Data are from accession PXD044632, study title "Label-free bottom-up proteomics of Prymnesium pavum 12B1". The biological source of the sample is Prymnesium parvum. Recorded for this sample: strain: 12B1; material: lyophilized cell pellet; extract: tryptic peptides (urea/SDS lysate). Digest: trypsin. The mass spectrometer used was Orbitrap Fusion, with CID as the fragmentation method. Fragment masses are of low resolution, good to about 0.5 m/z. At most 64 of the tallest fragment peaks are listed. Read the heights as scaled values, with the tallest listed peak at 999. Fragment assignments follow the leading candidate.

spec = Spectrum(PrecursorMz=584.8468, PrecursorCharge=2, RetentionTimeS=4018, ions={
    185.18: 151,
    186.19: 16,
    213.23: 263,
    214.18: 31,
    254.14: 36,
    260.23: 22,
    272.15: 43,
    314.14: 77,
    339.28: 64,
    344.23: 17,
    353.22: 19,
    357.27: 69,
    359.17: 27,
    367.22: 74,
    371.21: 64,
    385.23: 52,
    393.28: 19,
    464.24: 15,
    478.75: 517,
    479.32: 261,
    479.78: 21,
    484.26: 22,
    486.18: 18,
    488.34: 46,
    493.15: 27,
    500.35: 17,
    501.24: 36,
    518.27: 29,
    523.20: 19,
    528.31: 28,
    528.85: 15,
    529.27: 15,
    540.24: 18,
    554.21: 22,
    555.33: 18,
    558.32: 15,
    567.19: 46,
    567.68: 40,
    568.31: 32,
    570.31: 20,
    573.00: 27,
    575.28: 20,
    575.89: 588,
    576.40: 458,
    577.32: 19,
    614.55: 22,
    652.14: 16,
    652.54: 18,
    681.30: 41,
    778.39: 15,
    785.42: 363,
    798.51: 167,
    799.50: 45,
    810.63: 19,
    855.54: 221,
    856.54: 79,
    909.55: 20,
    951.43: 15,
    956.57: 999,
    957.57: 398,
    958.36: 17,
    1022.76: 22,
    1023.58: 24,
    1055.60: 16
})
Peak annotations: 260.23: y2, 359.17: y3, 488.34: y4, 798.51: y7, 855.54: y8, 956.57: y9, 478.75: y9²⁺, 528.31: y10²⁺, 213.23: b2, 314.14: b3, 371.21: b4, 681.30: b7, 909.55: b9, 1022.76: b10, 185.18: a2, 575.89: p-H2O²⁺, 799.50: y7 13C, 856.54: y8 13C, 957.57: y9 13C
Shortlist:
#1 IVTGPNVEVLK - 0.99
Chemical formula: C53H93N13O16
Calculated mass: 1167.6863 Da
Share of listed intensity explained: 63%
Bonds covered: 8 of 10
From protein: ER membrane protein complex subunit 1 (AB1Y20_022918, A0AB34JDH1)
Organism: Prymnesium parvum
Residues the ladder does not order: P5-V7